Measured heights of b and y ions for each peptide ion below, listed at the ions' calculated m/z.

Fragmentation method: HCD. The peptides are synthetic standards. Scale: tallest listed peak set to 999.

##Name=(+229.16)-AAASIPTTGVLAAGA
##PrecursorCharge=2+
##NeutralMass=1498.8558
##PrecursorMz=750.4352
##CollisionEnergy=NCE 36
         m/z           RA          ion
     147.076           50           y2
     218.114           30           y3
     289.151           20           y4
     301.207           30           b1
     372.244           40           b2
     443.282           50           b3
     530.314          280           b4
     643.398          999           b5
     841.498           60           b7
     942.546           30           b8
     999.567          220           b9
    1098.636           80          b10

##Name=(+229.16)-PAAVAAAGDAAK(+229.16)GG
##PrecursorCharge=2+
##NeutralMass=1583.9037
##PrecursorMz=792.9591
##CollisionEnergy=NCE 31
         m/z           RA          ion
     133.061           10           y2
     469.297           80           b3
     490.319          360           y3
     561.356          270           y4
     632.393          999           y5
     639.403          549           b5
     710.440          360           b6
     726.932          589        b12²⁺
     747.420          110           y6
     755.443          160        b13²⁺
     781.477          250           b7
     804.441          480           y7
     838.498           60           b8
     875.478          390           y8
     946.516          529           y9
     953.525          410           b9
    1024.562           80          b10
    1095.600           80          b11
    1116.621           80          y11

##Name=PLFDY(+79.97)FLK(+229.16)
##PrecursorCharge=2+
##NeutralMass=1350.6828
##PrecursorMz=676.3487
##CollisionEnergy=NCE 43
         m/z           RA          ion
     211.144          549           b2
     358.213           40           b3
     376.276          999           y1
     473.239           80           b4
     489.360          579           y2
     636.428          390           y3
     716.269           30           b5
     879.458          170           y4
     994.485          180           y5
    1141.553           90           y6

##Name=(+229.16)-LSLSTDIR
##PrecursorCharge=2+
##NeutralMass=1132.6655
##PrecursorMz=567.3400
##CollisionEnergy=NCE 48
         m/z           RA          ion
     175.119          519           y1
     288.203          999           y2
     343.254          150           b1
     403.230           10           y3
     430.286          200           b2
     543.370           70           b3
     630.402           40           b4
     791.426           10           y7
     846.477           50           b6